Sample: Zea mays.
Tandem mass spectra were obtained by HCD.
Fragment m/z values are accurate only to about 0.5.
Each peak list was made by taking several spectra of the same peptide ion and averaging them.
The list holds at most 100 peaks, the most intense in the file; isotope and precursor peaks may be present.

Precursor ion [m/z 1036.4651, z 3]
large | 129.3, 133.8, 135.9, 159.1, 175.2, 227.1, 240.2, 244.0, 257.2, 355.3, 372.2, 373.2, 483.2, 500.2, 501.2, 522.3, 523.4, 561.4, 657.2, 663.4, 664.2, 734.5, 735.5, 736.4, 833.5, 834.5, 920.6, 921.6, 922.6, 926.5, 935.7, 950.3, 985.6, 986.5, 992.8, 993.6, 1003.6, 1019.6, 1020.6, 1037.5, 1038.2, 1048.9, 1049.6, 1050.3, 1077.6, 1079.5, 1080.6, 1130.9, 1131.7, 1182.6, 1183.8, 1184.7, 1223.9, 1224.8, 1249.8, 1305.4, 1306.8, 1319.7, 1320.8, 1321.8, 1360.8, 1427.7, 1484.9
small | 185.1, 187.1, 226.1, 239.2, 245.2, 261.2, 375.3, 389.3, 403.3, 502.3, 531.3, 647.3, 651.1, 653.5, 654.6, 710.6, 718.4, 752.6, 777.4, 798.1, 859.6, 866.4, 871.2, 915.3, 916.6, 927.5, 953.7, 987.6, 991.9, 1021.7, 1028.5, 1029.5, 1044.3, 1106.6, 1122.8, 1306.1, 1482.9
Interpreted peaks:
ion	m/z
W immonium	159.1
y1	175.2
b2-H2O	226.1
b2	244.0
b3	372.2
y3	375.3
b4-NH3	483.2
b4	500.2
y4	522.3
b5	663.4
y6	734.5
y7	833.5
y8	920.6
y9	1019.6
y17^2	1048.9
y10	1182.6
y11	1319.7
Matches:
#1 DQQQYWYLDQEQYHYVSVPDFAER | 99%
Molecular formula: C142H191N35O45
Theoretical neutral mass: 3106.3733 Da
Explained intensity: 23%